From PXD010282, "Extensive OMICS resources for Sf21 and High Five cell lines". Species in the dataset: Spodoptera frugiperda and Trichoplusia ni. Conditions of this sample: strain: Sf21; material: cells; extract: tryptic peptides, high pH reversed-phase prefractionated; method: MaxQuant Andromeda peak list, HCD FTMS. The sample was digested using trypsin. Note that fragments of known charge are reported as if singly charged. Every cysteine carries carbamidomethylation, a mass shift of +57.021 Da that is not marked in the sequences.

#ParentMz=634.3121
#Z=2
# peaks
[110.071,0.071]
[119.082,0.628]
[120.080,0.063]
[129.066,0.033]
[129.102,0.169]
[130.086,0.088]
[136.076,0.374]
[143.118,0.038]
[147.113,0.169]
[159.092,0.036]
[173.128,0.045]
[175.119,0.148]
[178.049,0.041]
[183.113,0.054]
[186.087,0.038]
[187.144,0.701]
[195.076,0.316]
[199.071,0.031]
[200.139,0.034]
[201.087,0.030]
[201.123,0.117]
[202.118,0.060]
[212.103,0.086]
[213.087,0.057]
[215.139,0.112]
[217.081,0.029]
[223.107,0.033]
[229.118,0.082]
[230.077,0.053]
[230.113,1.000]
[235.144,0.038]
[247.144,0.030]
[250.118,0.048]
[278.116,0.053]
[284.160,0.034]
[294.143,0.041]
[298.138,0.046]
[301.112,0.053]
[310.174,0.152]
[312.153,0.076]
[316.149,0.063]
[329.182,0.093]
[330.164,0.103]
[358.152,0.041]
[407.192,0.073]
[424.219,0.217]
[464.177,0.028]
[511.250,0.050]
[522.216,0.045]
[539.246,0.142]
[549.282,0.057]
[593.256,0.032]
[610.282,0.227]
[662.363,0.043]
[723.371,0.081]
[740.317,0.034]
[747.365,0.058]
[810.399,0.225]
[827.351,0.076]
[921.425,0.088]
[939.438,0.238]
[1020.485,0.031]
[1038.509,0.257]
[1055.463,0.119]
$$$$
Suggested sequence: TQVESIADNYK (prob. 50%); or TQVESLADNYK (prob. 45%)
Measured neutral mass: 1266.610 Da
Peak identities, assuming the first:
* 129.10 = y1-H2O
* 130.09 = y1-NH3
* 136.08 = imm. Y
* 147.11 = y1
* 173.13 = int(SI-CO)
* 183.11 = int(SI-H2O)
* 199.07 = int(ES-H2O)
* 201.12 = int(SI)
* 202.12 = a2
* 212.10 = b2-H2O
* 213.09 = b2-NH3
* 217.08 = int(ES)
* 229.12 = int(VE)
* 230.08 = int(DN)
* 230.11 = b2
* 250.12 = int(NY-CO)
* 278.12 = int(NY)
* 298.14 = int(VES-H2O)
* 301.11 = int(ADN)
* 310.17 = y2
* 312.15 = b3-NH3
* 316.15 = int(VES)
* 329.18 = b3
* 330.16 = int(ESI)
* 407.19 = y3-NH3
* 424.22 = y3
* 464.18 = int(ADNY)
* 511.25 = y9-NH3^2+
* 522.22 = y4-NH3
* 539.25 = y4
* 593.26 = y5-NH3
* 610.28 = y5
* 723.37 = y6
* 810.40 = y7
* 921.43 = y8-H2O
* 939.44 = y8
* 1038.51 = y9